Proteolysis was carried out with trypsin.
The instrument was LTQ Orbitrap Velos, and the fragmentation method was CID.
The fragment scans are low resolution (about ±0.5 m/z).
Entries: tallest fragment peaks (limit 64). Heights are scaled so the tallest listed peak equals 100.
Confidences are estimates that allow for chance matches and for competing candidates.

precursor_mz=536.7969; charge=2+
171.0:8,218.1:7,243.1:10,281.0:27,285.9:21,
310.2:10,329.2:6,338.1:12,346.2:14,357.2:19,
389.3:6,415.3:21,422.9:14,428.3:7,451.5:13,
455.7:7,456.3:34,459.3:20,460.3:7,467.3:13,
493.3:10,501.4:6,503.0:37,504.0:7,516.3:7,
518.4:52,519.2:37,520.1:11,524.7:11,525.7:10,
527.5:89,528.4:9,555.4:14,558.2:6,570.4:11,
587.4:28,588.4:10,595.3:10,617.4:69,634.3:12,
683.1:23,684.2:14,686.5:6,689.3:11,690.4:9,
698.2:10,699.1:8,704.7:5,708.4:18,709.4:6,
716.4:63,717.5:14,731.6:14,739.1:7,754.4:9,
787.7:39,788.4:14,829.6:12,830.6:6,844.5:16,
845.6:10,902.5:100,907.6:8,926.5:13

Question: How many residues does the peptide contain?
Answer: Its length is 10 residues.

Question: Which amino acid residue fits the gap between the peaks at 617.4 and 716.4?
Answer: The gap comes to 99.0. The residue that fits is valine (V), residue mass 99.1.

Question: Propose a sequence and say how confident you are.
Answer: AVDAVVEELK (prob. 99%)

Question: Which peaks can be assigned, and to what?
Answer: b2 171.0, a4 329.2, b4 357.2, y3 389.3, a5 428.3, b5 456.3, y4 518.4, precursor-H2O^2 527.5, b6 555.4, y5 617.4, y6 716.4, y6 M+1 717.5, y7 787.7, y8 902.5, b9 926.5